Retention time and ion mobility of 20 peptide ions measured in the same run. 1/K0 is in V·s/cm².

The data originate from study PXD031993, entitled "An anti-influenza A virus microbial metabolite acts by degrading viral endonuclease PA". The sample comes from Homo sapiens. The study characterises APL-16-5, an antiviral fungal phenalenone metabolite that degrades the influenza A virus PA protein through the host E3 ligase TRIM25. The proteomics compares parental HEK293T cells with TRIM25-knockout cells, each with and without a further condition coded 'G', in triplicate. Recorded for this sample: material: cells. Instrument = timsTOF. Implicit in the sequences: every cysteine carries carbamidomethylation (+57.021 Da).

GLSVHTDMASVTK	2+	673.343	26.6	0.977
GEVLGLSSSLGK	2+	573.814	43.9	0.909
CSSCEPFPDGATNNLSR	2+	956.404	35.0	1.117
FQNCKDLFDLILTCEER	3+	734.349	78.4	0.911
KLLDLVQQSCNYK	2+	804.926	42.0	1.063
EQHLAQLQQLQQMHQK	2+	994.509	30.8	1.249
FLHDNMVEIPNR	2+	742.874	39.4	1.019
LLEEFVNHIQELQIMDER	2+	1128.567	79.5	1.285
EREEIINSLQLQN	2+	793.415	48.1	1.044
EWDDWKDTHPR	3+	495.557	24.8	0.790
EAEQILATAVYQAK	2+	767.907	50.6	1.069
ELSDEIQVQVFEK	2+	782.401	58.9	1.027
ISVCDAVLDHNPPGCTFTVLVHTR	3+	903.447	64.0	0.989
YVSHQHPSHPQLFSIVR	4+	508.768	29.9	0.875
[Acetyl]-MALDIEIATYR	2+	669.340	67.9	1.002
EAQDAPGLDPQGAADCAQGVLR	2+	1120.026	49.5	1.182
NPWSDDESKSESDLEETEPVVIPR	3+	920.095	55.9	0.970
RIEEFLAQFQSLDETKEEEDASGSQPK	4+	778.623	62.5	0.988
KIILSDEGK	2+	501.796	13.4	0.865
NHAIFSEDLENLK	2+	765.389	45.4	1.054